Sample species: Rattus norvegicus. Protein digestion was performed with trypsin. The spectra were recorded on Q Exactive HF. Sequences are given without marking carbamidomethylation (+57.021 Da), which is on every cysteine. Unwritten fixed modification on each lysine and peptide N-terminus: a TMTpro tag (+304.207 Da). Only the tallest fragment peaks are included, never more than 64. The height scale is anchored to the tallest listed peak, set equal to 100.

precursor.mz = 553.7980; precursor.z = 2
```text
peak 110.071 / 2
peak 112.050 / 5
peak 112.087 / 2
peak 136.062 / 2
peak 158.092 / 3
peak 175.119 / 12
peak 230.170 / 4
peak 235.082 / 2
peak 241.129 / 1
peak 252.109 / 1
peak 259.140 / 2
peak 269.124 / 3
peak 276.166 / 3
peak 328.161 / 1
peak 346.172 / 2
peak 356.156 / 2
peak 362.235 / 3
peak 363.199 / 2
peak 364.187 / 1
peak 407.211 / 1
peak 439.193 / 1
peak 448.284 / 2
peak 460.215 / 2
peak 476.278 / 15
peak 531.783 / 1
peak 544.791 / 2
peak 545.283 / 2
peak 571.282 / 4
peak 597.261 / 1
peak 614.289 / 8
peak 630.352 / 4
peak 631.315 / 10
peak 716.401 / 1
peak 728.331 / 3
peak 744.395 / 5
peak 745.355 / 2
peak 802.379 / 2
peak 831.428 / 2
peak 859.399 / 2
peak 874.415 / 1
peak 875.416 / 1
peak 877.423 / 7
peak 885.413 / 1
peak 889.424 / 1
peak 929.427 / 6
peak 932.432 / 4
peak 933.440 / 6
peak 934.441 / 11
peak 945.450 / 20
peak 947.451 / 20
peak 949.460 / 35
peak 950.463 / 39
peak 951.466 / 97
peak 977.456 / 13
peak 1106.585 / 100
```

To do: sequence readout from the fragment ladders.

The precursor has m/z 553.7980 and charge 2+, which gives a neutral mass of 1105.581 Da.

Reading the y ions from the C-terminus, with water plus a proton (19.018) as the start:
y1 175.119: +156.101 = R
y2 276.166: +101.047 = T
y3 363.199: +87.033 = S
y ion 631.315: +268.116 = a gap that may be H + M (this step gives no order)
y ion 745.355: +114.040 = N
Gap between the last y ion and the whole peptide (MH+): 361.23 = G with the terminal +304.21

We read the b series from the N-terminus, starting from a proton (1.007):
b1 362.235: +361.228 = G with the terminal +304.21
b2 476.278: +114.043 = N
b4 630.352: +154.074 = a gap that may be G + P (this step gives no order)
b5 744.395: +114.043 = N
b6 831.428: +87.033 = S
From the final b ion to the whole peptide (MH+ minus water): 257.15 = a gap that may be R + T (this step gives no order)

Reading, N- to C-terminus: GN[154.074]NSTR (unresolved stretches are given as masses).

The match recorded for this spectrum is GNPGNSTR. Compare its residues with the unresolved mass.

154.074 Da is PG, whose residues add up to 154.074.
Its calculated mass is 1105.580 Da, and the precursor gives 1105.581.

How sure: almost certain, 99%
Assignments:
1106.585,precursor
476.278,b_2
175.119,y_1
631.315,y_6
614.289,y_6-NH3
744.395,b_5
630.352,b_4
728.331,y_7-NH3
158.092,y_1-NH3
276.166,y_2
362.235,b_1
831.428,b_6
259.140,y_2-NH3
448.284,a_2
545.283,precursor-NH3(2+)
544.791,precursor-H2O(2+)
460.215,y_4-NH3
745.355,y_7
346.172,y_3-NH3
112.087,immonium R-NH3
363.199,y_3
716.401,a_5